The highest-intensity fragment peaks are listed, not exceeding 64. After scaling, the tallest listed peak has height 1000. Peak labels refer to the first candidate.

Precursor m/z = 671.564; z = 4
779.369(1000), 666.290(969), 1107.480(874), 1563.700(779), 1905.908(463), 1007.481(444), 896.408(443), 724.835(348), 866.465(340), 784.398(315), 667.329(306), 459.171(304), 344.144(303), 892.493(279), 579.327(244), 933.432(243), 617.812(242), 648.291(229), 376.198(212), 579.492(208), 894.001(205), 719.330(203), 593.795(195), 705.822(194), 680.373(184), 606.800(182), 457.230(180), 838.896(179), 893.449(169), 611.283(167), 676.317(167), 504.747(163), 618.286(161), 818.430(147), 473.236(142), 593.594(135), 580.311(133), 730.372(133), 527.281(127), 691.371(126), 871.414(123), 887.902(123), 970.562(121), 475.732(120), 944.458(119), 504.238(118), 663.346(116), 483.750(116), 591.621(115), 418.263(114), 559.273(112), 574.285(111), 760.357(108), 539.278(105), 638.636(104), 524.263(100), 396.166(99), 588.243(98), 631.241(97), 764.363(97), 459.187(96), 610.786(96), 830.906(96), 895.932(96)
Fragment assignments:
- 648.29: y5
- 719.33: y6
- 933.43: y8
- 1107.48: y9
- 610.79: y10++
- 667.33: y11++
- 724.84: y12++
- 1563.70: y13
- 838.90: y14++
- 896.41: y15++
- 666.29: b7
- 779.37: b8
- 1007.48: b10
- 504.24: b10++
- 887.90: y15-NH3++
- 344.14: internal DLD
- 457.23: internal LDLD
- 459.17: internal DLDD
Possible sequences:
* LEHGDGGILDLDDILC(+71.04)DVADDKDR [75%]
Neutral mass: 2682.227 Da

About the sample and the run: The origin of the sample is Mus musculus. Sample details: material: bone marrow myeloma cells; treatment: immunoprecipitation with anti-YBX1 antibody; extract: YBX1 immunoprecipitate, in-gel trypsin digest. Enzymatic digestion was performed using trypsin. MS/MS on Q Exactive HF, fragmentation by CID.